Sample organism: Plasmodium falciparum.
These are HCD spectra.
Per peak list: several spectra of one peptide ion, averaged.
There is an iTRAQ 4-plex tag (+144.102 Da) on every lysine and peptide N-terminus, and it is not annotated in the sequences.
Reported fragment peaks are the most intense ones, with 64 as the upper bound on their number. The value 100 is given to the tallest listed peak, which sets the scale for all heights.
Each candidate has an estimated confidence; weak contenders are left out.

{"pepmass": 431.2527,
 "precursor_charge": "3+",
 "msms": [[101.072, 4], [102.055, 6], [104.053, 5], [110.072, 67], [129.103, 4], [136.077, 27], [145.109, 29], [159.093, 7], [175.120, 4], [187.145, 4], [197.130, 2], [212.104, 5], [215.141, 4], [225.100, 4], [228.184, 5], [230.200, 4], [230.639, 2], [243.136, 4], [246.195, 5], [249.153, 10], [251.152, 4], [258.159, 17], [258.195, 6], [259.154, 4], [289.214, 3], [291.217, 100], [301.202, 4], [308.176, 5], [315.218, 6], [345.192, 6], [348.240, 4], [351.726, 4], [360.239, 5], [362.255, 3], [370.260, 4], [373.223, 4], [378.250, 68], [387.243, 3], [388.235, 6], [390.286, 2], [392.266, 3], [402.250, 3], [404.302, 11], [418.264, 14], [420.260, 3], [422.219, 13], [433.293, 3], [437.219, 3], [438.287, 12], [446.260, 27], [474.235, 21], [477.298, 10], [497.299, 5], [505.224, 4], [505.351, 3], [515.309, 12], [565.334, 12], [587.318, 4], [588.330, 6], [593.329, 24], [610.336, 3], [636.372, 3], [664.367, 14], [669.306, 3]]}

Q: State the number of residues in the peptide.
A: Residues: 9.

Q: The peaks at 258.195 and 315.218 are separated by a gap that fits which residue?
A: The difference is 57.023, which corresponds to glycine (G), residue mass 57.021.

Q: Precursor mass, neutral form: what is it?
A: Subtract 1.00728 from the m/z and multiply the result by 3: 1290.736 Da.

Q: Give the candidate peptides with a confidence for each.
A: {"LGMFALHSK": "99%"}

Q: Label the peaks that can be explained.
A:
- 104.053: immonium M
- 110.072: immonium H
- 145.109: intact tag
- 225.100: internal HS
- 230.200: a1
- 249.153: y3-18(2+)
- 251.152: internal LH
- 258.159: y3(2+)
- 258.195: b1
- 291.217: y1
- 315.218: b2
- 360.239: y2-18
- 378.250: y2
- 418.264: a3
- 446.260: b3
- 497.299: y3-18
- 515.309: y3
- 565.334: a4
- 593.329: b4
- 636.372: a5
- 664.367: b5

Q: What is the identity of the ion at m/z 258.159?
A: m/z 258.159 is y3(2+): the last 3 residues (HSK), charge 2+.

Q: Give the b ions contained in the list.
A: b1, b2, b3, b4 and b5.

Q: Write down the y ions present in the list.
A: y1, y2 and y3.